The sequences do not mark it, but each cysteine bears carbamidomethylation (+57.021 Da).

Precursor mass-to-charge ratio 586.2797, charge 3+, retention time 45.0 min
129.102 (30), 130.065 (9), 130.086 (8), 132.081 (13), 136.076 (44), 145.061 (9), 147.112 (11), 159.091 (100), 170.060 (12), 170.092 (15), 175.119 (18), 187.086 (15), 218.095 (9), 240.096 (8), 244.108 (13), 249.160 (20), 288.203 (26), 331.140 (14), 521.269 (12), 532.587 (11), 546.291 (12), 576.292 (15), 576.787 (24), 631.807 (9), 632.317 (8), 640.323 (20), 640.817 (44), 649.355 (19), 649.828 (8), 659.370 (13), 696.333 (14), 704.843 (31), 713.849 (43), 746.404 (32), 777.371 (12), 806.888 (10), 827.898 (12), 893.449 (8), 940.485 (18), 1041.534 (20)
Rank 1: SGWEQQTGHSIEELR
Estimated probability: 99%
Theoretical neutral mass: 1755.8176 Da
Mass error: -0.2 ppm
Matched intensity: 62%
Bond coverage: 9 of 14
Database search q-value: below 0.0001
Measured neutral mass: 1755.817 Da
Order taken from the database: S1-G2, E4-Q6, G8-H9
Fragment ions:
  145.061 b2
  159.091 imm(W)
  175.119 y1
  244.108 internal GW
  288.203 y2
  331.140 b3
  521.269 y9^2
  546.291 y4
  576.292 y10-18^2
  576.787 y10-17^2
  640.323 y11-18^2
  640.817 y11-17^2
  659.370 y5
  704.843 y12-18^2
  713.849 y12^2
  746.404 y6
  806.888 y13^2
  940.485 y8
  1041.534 y9

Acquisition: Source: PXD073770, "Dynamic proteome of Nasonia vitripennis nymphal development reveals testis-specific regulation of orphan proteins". The material is from Nasonia vitripennis. The digestion used trypsin. Measurements were performed with Q Exactive HF as the instrument.